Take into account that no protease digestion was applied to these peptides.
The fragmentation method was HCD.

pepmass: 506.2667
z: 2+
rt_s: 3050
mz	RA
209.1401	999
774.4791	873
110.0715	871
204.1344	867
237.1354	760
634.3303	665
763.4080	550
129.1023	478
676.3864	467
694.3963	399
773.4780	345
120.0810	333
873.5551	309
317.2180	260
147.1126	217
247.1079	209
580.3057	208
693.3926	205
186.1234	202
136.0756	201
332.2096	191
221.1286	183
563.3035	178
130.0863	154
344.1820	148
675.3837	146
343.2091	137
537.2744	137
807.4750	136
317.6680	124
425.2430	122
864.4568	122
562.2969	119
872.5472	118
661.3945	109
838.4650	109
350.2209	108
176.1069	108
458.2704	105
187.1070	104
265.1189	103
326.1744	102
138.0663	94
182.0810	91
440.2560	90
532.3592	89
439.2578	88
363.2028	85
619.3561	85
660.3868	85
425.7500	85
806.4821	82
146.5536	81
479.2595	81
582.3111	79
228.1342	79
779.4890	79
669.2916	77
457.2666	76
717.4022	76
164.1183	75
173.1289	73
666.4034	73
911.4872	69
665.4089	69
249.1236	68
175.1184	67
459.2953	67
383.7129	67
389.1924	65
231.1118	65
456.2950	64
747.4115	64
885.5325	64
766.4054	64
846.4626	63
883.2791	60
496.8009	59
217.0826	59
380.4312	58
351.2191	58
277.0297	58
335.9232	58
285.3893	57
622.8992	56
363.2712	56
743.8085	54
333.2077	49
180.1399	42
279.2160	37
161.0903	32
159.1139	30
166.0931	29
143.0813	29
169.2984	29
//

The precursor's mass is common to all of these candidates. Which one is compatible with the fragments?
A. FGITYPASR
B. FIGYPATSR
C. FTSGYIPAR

C
A count of matched b and y ions gives 2 for A, 3 for B and 8 for C.

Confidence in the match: firm
Interpreted peaks:
763.4080  y7
676.3864  y6
120.0810  imm F
136.0756  imm Y
221.1286  a2
343.2091  y3
864.4568  y8
619.3561  y5
249.1236  b2
175.1184  y1
231.1118  b2-H2O
456.2950  y4
Probably co-isolated: HVIETLIGK, 2+, precursor 505.31. Ions: y1 147.1126, y2 204.1344, b2 237.1354, y3 317.2180, b3 350.2209, b4 479.2595, b5 580.3057, b6 693.3926, y7 773.4780, b7 806.4821, y8 872.5472